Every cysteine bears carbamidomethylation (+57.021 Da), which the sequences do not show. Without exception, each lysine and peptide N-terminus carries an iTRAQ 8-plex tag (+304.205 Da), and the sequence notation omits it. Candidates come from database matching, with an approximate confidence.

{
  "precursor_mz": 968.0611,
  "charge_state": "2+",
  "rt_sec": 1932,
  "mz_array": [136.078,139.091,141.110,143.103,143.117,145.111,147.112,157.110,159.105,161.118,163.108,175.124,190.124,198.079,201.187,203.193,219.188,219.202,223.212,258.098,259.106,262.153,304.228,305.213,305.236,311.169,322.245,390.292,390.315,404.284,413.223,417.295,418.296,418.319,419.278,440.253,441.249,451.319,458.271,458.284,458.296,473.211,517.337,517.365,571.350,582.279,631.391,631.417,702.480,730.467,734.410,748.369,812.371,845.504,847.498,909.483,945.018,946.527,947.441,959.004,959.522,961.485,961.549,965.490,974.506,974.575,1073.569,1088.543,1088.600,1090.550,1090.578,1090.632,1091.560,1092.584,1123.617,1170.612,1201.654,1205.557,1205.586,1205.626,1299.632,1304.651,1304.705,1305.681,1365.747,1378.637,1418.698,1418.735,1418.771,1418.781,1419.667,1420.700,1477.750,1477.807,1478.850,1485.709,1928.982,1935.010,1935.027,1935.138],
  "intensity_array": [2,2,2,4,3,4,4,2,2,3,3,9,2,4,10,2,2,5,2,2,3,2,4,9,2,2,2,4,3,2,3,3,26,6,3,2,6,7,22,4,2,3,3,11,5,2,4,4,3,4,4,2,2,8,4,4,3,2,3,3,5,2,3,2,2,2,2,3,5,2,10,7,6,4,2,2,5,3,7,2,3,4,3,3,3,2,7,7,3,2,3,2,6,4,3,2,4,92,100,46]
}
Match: IVNVDENIYIPVSR 99%
Modified residues: only the fixed ones; Elemental formula: C80[13C]7H143N22[15N]O26; Monoisotopic mass: 1934.0780 Da; Error: +15.3 ppm; Intensity explained: 25%; Bonds covered: 11 of 13; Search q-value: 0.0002; Order taken from the database: P11-V12, S13-R14
Peaks accounted for: [(418.296, "b1"), (458.271, "y4"), (517.365, "b2"), (1090.578, "y9"), (305.213, "cleaved tag"), (845.504, "b5"), (1418.735, "y12"), (441.249, "y4-NH3"), (1088.600, "b7"), (959.522, "precursor-NH3++"), (1201.654, "b8"), (571.350, "y5"), (734.410, "y6"), (730.467, "b4"), (847.498, "y7"), (631.417, "b3"), (1477.807, "b10"), (702.480, "a4"), (1304.705, "y11"), (961.549, "y8"), (1073.569, "y9-NH3"), (440.253, "y4-H2O"), (157.110, "y1-H2O"), (136.078, "imm. Y"), (262.153, "y2"), (1205.626, "y10")]

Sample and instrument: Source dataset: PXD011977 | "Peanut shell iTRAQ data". The origin of the sample is Arachis hypogaea. Sample conditions: run type: fraction series; material: shell; extract: high-pH reversed-phase peptide fraction; itraq channels: mixed treatment conditions. Digest: trypsin. MS used: TripleTOF 5600.